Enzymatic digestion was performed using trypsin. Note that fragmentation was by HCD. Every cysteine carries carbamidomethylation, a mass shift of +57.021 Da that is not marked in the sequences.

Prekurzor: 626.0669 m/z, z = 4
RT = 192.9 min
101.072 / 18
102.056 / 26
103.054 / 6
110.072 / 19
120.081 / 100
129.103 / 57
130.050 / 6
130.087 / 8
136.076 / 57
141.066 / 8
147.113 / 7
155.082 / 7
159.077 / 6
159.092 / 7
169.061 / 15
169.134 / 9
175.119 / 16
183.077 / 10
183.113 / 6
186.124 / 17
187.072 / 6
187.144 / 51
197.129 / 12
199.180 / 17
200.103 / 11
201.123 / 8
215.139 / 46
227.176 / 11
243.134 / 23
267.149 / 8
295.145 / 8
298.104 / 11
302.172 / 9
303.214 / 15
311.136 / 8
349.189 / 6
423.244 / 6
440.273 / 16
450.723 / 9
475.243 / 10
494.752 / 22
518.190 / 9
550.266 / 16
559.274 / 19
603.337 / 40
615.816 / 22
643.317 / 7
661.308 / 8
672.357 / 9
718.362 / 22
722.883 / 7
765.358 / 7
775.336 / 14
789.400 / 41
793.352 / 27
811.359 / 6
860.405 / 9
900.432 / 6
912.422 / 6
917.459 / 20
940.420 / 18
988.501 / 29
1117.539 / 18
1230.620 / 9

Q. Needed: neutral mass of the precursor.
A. The neutral mass is 2500.238 Da, from (m/z − 1.00728) × 4.

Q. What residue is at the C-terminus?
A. It is lysine (K).

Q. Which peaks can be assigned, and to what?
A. {"120.081": "F immonium", "136.076": "Y immonium", "129.103": "y1-H2O+", "187.144": "internal TL-CO", "215.139": "internal TL", "789.400": "y6+", "603.337": "y4+", "988.501": "y8+", "793.352": "b7-H2O+", "102.056": "a1+", "243.134": "internal LE", "615.816": "y10++", "718.362": "y5+", "494.752": "y8++", "917.459": "y7+", "559.274": "y9++", "110.072": "H immonium", "940.420": "b8-H2O+", "1117.539": "y9+", "101.072": "Q immonium", "186.124": "internal GK", "199.180": "internal LL-CO", "440.273": "y3+", "550.266": "y9-H2O++", "169.061": "b2-H2O+", "303.214": "y2+", "197.129": "internal TL-H2O", "227.176": "internal LL", "200.103": "internal AQ", "298.104": "b3-H2O+", "518.190": "b5-H2O+", "672.357": "y11++", "450.723": "y7-NH3++", "1230.620": "y10+", "302.172": "y4++", "130.087": "y1-NH3+", "267.149": "internal FF-CO", "201.123": "internal VT", "295.145": "internal FF", "147.113": "y1+", "722.883": "y12++", "183.113": "internal VT-H2O", "187.072": "b2+", "811.359": "b7+", "159.077": "a2+", "349.189": "internal YGK", "423.244": "y3-NH3+", "900.432": "y7-NH3+"}

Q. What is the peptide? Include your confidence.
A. EGEYGKFFVTLLEAQADYHRK (almost certain, 99%)